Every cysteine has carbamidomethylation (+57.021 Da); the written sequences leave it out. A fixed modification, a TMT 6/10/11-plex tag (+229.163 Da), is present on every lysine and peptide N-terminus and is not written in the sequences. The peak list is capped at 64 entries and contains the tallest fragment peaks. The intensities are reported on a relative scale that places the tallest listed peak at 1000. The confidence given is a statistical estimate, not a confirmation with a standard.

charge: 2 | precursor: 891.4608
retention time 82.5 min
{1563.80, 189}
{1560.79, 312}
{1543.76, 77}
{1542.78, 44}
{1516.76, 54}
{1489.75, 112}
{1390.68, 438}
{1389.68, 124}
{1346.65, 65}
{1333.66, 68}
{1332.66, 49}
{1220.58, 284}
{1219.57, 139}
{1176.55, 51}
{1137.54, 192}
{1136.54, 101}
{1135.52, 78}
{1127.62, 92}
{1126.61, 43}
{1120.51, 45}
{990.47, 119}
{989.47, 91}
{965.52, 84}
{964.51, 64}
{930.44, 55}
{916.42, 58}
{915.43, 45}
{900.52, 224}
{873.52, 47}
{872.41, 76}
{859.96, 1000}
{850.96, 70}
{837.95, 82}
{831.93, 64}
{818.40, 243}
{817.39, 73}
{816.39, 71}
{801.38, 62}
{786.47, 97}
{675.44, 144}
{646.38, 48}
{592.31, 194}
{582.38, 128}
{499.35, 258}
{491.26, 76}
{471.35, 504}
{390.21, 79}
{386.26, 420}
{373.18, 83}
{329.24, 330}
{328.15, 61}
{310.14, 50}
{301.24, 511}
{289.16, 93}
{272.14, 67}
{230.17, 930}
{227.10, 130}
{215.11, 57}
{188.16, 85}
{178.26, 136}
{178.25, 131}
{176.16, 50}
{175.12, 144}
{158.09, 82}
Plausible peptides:
1. VGIM[Oxidation]FGNPETTTGGR 99%
Modifications: oxidation on M4 | Calculated monoisotopic mass: 1780.8981 Da | Bond coverage: 11 of 14 | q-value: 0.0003 | Protein's organism: Desulfitobacterium hafniense | Neutral mass: 1780.907 Da | Residues whose order the peaks leave open: G6-N7, P8-E9
Fragment ions: 158.09 y1-NH3, 175.12 y1, 215.11 y2-NH3, 230.17 whole tag, 272.14 y3-NH3, 289.16 y3, 301.24 a1, 310.14 internal PET-H2O, 328.15 internal PET, 329.24 b1, 373.18 y4-NH3, 386.26 b2, 390.21 y4, 471.35 a3, 491.26 y5, 499.35 b3, 582.38 b4-CH4SO, 592.31 y6, 646.38 b4, 786.47 b6-CH4SO, 801.38 y8-NH3, 818.40 y8, 900.52 b7-CH4SO, 915.43 y9-NH3, 964.51 b7, 989.47 y10, 1126.61 b9-CH4SO, 1136.54 y11, 1219.57 y12-CH4SO, 1332.66 y13-CH4SO, 1333.66 y13-CH4SO 13C, 1389.68 y14-CH4SO

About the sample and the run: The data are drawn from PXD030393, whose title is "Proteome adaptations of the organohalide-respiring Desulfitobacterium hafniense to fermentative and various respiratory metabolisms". The sample material stems from Desulfitobacterium hafniense DCB-2. Experimental condition: strain: DCB-2; material: cells; extract: OFF-Gel peptide fraction; fraction: 05. The proteins were cleaved with trypsin. The peptide ions were fragmented by HCD; the mass spectrometer was Orbitrap Fusion Lumos.